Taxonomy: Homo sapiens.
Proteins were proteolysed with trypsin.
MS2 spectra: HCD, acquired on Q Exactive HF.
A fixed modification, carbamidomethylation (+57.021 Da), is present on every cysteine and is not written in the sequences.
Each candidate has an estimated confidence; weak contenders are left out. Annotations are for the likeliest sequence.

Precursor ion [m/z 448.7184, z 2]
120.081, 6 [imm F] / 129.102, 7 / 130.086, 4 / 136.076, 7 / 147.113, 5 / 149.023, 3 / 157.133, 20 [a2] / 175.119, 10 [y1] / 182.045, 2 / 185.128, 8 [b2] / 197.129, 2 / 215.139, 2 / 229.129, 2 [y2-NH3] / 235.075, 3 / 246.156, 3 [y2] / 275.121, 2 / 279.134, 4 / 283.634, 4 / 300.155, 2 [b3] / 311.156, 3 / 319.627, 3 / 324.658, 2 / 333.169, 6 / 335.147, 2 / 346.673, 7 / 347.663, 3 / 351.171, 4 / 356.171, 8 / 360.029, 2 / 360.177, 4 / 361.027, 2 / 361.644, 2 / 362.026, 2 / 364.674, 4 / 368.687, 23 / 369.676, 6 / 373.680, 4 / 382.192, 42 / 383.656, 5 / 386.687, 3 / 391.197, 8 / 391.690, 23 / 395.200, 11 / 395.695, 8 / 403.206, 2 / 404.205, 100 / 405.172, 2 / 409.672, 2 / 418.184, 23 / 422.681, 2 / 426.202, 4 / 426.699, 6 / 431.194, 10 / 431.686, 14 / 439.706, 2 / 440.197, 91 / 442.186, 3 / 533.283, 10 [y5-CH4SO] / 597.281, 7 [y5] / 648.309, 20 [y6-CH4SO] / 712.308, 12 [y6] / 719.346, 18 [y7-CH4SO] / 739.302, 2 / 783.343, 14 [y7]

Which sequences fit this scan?
IADM[+15.9949]GFAR (prob. 98%)